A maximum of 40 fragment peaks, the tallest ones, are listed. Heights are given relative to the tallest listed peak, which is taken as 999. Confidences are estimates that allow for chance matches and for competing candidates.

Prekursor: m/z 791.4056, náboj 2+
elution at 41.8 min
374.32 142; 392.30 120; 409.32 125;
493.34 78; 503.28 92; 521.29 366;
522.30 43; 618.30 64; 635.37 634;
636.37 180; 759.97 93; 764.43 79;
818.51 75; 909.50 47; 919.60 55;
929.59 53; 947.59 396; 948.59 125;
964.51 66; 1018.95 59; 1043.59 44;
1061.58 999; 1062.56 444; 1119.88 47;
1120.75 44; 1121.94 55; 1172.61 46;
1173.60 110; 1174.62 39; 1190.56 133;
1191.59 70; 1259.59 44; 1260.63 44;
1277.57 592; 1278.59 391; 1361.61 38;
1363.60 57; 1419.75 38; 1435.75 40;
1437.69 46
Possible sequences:
  [iTRAQ8plex]-SEPSLEPESFR 0.99
PTMs: an iTRAQ 8-plex tag on the N-terminus; Molecular formula: C62[13C]7H108N17[15N]O24; Theoretical neutral mass: 1580.7989 Da; Bonds covered: 7 of 10; Neutral mass: 1580.797 Da; Stretches of unproven order: S4-L5, P7-E8, F10-R11
Matched peaks:
| m/z | ion |
|---|---|
| 409.32 | y3 |
| 635.37 | y5 |
| 764.43 | y6 |
| 964.51 | y8 |
| 1061.58 | y9 |
| 1190.56 | y10 |
| 392.30 | b1 |
| 521.29 | b2 |
| 818.51 | b5 |
| 947.59 | b6 |
| 1173.60 | b8 |
| 1260.63 | b9 |
| 1043.59 | y9-H2O |
| 1172.61 | y10-H2O |
| 503.28 | b2-H2O |
| 929.59 | b6-H2O |
| 493.34 | a2 |
| 919.60 | a6 |
| 522.30 | b2+i |
| 636.37 | y5+i |
| 948.59 | b6+i |
| 1062.56 | y9+i |
| 1174.62 | b8+i |
| 1191.59 | y10+i |

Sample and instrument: The origin of the sample is Rattus rattus. Recorded for this sample: material: INS-1E insulinoma cells; strain: INS-1E. The protease used was trypsin. The measurements used LTQ Orbitrap Velos as the mass spectrometer and CID for fragmentation. The fragment scans are low resolution (about ±0.5 m/z).